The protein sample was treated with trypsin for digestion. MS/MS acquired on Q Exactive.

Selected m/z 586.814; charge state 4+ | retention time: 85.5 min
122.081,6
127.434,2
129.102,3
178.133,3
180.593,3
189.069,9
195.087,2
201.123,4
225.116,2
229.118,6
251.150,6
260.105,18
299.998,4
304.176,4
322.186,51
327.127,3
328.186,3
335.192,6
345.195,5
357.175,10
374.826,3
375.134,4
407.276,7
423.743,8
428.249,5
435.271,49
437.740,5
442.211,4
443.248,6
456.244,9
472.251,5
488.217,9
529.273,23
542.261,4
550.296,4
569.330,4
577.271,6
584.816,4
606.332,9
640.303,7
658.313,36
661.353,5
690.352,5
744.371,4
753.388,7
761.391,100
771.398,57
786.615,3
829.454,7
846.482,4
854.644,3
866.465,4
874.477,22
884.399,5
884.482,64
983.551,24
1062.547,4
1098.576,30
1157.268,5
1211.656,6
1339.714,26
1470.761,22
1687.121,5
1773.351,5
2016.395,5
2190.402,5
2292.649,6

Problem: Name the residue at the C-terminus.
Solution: The residue is lysine (K).

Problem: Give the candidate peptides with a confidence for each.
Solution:
* ALHIPNDIMGALDVIIEGHSTK (99%)

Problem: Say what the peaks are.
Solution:
  335.192 y3
  472.251 y4
  529.273 y5
  658.313 y6
  771.398 y7
  884.482 y8
  983.551 y9
  1098.576 y10
  1211.656 y11
  606.332 y11^2
  1339.714 y13
  1470.761 y14
  322.186 b3
  435.271 b4
  761.391 b7
  874.477 b8
  437.740 b8^2
  1062.547 b10
  129.102 y1-18
  640.303 y6-18
  753.388 y7-18
  866.465 y8-18
  661.353 y13-18^2
  304.176 b3-18
  744.371 b7-17
  407.276 a4
  846.482 a8
  189.069 MG internal
  195.087 GH internal
  201.123 DI-28 internal
  229.118 DI internal
  251.150 LH internal
  260.105 MGA internal
  327.127 PND internal
  328.186 LDV internal
  357.175 GALD internal

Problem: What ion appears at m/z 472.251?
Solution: m/z 472.251 is y4: the last 4 residues (HSTK), charge 1+.